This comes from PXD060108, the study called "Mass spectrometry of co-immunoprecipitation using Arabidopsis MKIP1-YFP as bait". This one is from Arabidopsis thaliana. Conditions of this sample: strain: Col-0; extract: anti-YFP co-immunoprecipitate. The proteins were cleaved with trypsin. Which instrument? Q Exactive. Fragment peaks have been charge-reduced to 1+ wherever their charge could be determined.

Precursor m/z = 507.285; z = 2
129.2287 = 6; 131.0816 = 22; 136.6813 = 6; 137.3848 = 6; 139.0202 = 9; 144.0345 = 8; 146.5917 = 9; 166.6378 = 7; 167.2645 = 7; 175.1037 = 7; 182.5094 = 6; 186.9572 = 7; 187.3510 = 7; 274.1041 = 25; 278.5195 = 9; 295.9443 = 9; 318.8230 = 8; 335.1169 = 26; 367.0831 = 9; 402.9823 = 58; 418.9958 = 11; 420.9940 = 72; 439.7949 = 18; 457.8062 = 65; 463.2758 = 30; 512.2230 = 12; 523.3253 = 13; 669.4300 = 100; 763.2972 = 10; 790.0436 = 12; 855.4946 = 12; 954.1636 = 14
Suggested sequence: SADAPPSLKK 90%
Modifications: none
Chemical formula: C44H76N12O15
Calculated monoisotopic mass: 1012.5553 Da
Share of listed intensity explained: 28%
Bond coverage: 3 of 9
Stretches of unproven order: S1-A2, P5-K10
Fragment assignments:
y6: 669.43
y8: 855.49
b3: 274.10
a2: 131.08
int PPSLK: 523.33